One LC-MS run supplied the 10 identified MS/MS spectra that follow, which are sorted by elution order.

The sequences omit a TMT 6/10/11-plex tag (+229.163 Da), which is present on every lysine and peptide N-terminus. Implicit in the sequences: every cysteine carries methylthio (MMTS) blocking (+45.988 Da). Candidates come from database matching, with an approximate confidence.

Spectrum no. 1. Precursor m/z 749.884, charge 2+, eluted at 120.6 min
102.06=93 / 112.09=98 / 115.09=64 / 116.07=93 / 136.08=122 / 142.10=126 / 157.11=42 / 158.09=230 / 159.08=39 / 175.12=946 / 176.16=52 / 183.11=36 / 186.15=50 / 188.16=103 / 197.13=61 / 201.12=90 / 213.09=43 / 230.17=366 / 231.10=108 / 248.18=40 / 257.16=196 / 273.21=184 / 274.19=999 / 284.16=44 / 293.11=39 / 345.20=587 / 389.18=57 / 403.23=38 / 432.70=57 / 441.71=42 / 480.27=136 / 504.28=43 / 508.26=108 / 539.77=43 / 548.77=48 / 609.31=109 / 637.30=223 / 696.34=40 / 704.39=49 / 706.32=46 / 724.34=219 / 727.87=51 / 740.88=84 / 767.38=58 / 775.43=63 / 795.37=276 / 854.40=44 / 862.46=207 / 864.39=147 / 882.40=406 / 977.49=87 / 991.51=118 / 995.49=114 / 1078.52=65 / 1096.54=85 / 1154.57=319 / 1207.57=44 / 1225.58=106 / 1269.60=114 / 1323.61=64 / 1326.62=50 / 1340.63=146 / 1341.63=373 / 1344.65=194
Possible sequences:
- DYESASLTEVR | almost certain, 99%
Ions assigned: 102.06 = imm(E), 112.09 = imm(R-NH3), 136.08 = imm(Y), 157.11 = y1-H2O, 158.09 = y1-NH3, 159.08 = int(SA), 175.12 = y1, 183.11 = int(SL-H2O), 201.12 = int(SL), 213.09 = int(TE-H2O), 230.17 = whole tag, 231.10 = int(TE), 257.16 = y2-NH3, 274.19 = y2, 293.11 = int(YE), 345.20 = b1, 403.23 = y3, 480.27 = a2, 504.28 = y4, 508.26 = b2, 609.31 = a3, 637.30 = b3, 696.34 = a4, 704.39 = y6, 706.32 = b4-H2O, 724.34 = b4, 740.88 = precursor-H2O²⁺, 767.38 = a5, 775.43 = y7, 795.37 = b5, 854.40 = a6, 862.46 = y8, 864.39 = b6-H2O, 882.40 = b6, 977.49 = b7-H2O, 991.51 = y9, 995.49 = b7, 1078.52 = b8-H2O, 1096.54 = b8, 1154.57 = y10, 1207.57 = b9-H2O, 1225.58 = b9

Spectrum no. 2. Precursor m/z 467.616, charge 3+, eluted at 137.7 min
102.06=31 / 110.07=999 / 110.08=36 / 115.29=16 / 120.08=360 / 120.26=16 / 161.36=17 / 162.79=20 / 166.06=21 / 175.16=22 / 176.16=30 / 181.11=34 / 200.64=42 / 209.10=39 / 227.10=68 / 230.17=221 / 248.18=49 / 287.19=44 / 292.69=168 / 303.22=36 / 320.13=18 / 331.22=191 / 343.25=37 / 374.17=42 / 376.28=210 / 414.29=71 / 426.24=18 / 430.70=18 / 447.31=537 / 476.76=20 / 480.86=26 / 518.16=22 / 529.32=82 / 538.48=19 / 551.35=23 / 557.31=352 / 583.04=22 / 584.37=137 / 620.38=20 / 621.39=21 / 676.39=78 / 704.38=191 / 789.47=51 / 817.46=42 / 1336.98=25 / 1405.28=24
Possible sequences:
- TPEFLHAK | almost certain, 99%
Ions assigned: 102.06 = imm(E), 110.07 = imm(H), 120.08 = imm(F), 181.11 = int(HA-CO), 209.10 = int(HA), 227.10 = int(PE), 230.17 = whole tag, 292.69 = y3²⁺, 303.22 = a1, 331.22 = b1, 374.17 = int(PEF), 376.28 = y1, 447.31 = y2, 529.32 = a3, 557.31 = b3, 584.37 = y3, 676.39 = a4, 704.38 = b4, 789.47 = a5, 817.46 = b5

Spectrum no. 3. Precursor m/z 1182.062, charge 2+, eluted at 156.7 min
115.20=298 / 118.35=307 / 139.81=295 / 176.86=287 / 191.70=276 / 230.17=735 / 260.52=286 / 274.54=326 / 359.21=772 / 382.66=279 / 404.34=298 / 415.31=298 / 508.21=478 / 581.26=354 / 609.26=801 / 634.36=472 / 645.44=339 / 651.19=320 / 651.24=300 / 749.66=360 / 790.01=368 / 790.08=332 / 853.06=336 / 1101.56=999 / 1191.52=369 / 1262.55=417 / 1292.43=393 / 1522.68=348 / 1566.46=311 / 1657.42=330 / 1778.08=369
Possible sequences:
- ECTPELGEGAPPASDEEK | highly likely, 90%
Ions assigned: 230.17 = whole tag, 359.21 = b1, 508.21 = b2, 581.26 = a3, 609.26 = b3, 634.36 = y3, 1101.56 = y8, 1191.52 = b9, 1262.55 = b10

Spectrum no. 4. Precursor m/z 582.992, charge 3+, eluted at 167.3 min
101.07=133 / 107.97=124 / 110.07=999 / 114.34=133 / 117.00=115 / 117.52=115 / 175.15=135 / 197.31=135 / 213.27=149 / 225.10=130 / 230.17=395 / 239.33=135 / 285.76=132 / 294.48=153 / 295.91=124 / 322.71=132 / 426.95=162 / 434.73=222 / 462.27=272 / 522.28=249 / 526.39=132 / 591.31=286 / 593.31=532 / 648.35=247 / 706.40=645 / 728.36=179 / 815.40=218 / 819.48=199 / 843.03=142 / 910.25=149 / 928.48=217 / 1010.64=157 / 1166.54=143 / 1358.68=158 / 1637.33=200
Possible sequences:
- YEALILSHESSIR | almost certain, 99%
Ions assigned: 110.07 = imm(H), 225.10 = int(SH), 230.17 = whole tag, 462.27 = y4, 522.28 = b2, 591.31 = y5, 593.31 = b3, 706.40 = b4, 728.36 = y6, 815.40 = y7, 819.48 = b5, 928.48 = y8

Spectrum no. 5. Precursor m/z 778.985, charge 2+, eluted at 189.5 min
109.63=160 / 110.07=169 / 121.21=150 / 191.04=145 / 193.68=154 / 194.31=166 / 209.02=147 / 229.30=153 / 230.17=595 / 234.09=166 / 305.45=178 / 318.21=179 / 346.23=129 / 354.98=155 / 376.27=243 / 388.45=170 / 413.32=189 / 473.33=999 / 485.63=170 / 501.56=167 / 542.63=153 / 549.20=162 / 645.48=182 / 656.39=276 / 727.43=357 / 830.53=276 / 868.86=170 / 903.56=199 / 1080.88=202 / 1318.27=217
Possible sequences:
- LNAQAPFLPK | highly likely, 90%
Ions assigned: 230.17 = whole tag, 376.27 = y1, 473.33 = y2, 656.39 = b4, 727.43 = b5, 830.53 = y5

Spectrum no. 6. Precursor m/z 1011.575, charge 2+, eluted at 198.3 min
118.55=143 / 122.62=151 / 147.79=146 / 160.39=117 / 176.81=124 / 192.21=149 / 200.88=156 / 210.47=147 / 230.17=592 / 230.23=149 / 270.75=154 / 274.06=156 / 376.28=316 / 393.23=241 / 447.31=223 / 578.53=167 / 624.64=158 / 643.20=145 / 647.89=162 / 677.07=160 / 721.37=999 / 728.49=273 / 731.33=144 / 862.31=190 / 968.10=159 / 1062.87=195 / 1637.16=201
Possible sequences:
- YGVGDPVFTEPAIAK | highly likely, 90%
Ions assigned: 230.17 = whole tag, 376.28 = y1, 393.23 = b1, 447.31 = y2, 721.37 = b5, 728.49 = y5

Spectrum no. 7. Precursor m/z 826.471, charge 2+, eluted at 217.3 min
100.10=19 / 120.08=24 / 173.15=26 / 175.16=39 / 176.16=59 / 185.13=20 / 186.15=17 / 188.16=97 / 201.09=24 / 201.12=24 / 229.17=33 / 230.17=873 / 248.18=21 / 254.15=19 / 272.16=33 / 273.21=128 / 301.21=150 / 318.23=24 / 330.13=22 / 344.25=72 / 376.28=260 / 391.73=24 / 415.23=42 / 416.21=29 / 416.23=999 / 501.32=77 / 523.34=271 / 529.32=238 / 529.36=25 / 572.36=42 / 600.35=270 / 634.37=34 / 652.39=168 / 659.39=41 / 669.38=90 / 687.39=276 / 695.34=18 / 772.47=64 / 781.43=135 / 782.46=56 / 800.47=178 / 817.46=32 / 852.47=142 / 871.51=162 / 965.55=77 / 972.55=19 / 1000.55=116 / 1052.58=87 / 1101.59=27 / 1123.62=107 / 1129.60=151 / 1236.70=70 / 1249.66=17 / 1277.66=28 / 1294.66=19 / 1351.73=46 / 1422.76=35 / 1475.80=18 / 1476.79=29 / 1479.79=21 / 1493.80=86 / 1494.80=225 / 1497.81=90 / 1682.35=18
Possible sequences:
- ADIASLAEEFK | almost certain, 99%
Ions assigned: 120.08 = imm(F), 185.13 = int(IA), 201.09 = int(AE), 201.12 = int(SL), 230.17 = whole tag, 254.15 = int(IAS-H2O), 272.16 = int(IAS), 273.21 = a1, 301.21 = b1, 330.13 = int(AEE), 376.28 = y1, 416.23 = b2, 501.32 = a3, 523.34 = y2, 529.32 = b3, 572.36 = a4, 600.35 = b4, 634.37 = y3-H2O, 652.39 = y3, 659.39 = a5, 669.38 = b5-H2O, 687.39 = b5, 772.47 = a6, 781.43 = y4, 782.46 = b6-H2O, 800.47 = b6, 817.46 = precursor-H2O²⁺, 852.47 = y5, 871.51 = b7, 965.55 = y6, 972.55 = a8, 1000.55 = b8, 1052.58 = y7, 1101.59 = a9, 1123.62 = y8, 1129.60 = b9, 1236.70 = y9, 1351.73 = y10

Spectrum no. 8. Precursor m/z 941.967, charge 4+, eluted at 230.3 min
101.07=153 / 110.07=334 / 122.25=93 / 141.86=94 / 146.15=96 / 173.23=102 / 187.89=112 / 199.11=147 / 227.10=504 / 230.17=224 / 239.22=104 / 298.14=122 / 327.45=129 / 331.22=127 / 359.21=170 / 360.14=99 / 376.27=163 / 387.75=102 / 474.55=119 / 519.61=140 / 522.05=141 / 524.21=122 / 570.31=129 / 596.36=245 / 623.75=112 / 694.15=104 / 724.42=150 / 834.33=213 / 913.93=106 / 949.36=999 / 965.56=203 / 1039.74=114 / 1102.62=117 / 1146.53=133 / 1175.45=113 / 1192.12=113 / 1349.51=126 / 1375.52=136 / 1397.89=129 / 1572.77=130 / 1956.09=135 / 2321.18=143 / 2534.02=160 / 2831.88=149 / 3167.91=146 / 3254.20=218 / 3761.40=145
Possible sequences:
- EPNCDDPEAEQVALLAVDHINNHLQQGYK | highly likely, 90%
Ions assigned: 101.07 = imm(Q), 110.07 = imm(H), 230.17 = whole tag, 298.14 = int(PEA), 331.22 = a1, 359.21 = b1, 376.27 = y1, 570.31 = b3, 596.36 = y3, 724.42 = y4, 834.33 = b5, 949.36 = b6, 965.56 = y6, 1102.62 = y7, 1175.45 = b8, 1375.52 = b10

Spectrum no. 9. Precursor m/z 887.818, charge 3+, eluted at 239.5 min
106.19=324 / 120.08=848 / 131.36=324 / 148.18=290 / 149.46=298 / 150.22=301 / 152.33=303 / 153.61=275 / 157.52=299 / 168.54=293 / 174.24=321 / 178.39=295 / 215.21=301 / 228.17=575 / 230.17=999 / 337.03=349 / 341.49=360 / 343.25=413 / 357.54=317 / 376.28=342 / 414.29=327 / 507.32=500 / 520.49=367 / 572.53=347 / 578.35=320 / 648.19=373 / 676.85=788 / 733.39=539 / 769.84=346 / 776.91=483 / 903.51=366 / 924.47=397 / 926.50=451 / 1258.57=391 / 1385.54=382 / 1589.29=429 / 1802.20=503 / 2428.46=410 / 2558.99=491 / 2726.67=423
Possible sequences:
- LAPRPQSEEDLSALFEAAMK | highly likely, 90%
Ions assigned: 120.08 = imm(F), 230.17 = whole tag, 343.25 = b1, 376.28 = y1, 414.29 = b2, 507.32 = y2, 578.35 = y3, 676.85 = b10²⁺, 733.39 = b11²⁺, 776.91 = b12²⁺

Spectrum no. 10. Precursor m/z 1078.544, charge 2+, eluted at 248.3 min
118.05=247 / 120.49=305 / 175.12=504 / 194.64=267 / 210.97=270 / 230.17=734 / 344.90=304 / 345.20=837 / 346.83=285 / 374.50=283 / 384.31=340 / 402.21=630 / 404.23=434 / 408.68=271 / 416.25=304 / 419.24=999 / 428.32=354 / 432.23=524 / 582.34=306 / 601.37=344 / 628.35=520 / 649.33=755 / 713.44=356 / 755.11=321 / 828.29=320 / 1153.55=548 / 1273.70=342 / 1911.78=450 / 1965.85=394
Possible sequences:
- DSPVLFDFIEDTEPFR | highly likely, 90%
Ions assigned: 175.12 = y1, 230.17 = whole tag, 345.20 = b1, 402.21 = y3-NH3, 404.23 = a2, 419.24 = y3, 432.23 = b2, 628.35 = b4, 649.33 = y5, 1153.55 = y9

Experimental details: Material from Oryctolagus cuniculus was analysed. LV myocardium lysed in SDC/urea, TCEP/MMTS, acetone precipitation, Lys-C/trypsin digestion, TMT 10-plex labelling and pooling, high-pH reversed-phase fractionation, microflow (HALO C18, 1 mm) or nanoflow LC on Q Exactive Plus, positive mode MS2. Experimental condition: strain: New Zealand White; material: left ventricular myocardium; tmt channels: daunorubicin-treated and saline control, 3 animals each. Proteins were cut into peptides with trypsin. Fragment ions were generated by HCD.